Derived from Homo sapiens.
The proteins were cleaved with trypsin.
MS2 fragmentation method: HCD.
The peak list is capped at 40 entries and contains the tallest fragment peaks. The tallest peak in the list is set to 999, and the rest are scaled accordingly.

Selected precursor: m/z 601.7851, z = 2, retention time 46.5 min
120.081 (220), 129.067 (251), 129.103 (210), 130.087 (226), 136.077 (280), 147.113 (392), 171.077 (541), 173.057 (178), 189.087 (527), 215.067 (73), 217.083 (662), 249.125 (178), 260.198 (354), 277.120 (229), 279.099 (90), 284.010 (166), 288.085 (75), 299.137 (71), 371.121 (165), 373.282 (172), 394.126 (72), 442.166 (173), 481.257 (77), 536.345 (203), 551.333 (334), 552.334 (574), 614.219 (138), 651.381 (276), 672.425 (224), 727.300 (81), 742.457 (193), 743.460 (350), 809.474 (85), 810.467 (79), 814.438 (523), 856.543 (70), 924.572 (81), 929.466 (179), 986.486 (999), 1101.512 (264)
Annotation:
147.113: y1
260.198: y2
373.282: y3
536.345: y4
814.438: y6
929.466: y7
986.486: y8
1101.512: y9
217.083: b2
129.103: y1-H2O
130.087: y1-NH3
371.121: b4-H2O
189.087: a2
173.057: internal DG
279.099: internal DY
288.085: internal DGD
394.126: internal DYD
442.166: internal YDY
136.077: immonium Y
Candidate: TDGDYDYLIK [99%]
Mods: none
Elemental formula: C54H79N11O20
Bond coverage: 8 of 9
From protein: Ras-related protein Rab-27B (RAB27B, O00194)
Location: 2-11
Neutral mass: 1201.556 Da
Residues the ladder does not order: Y5-D6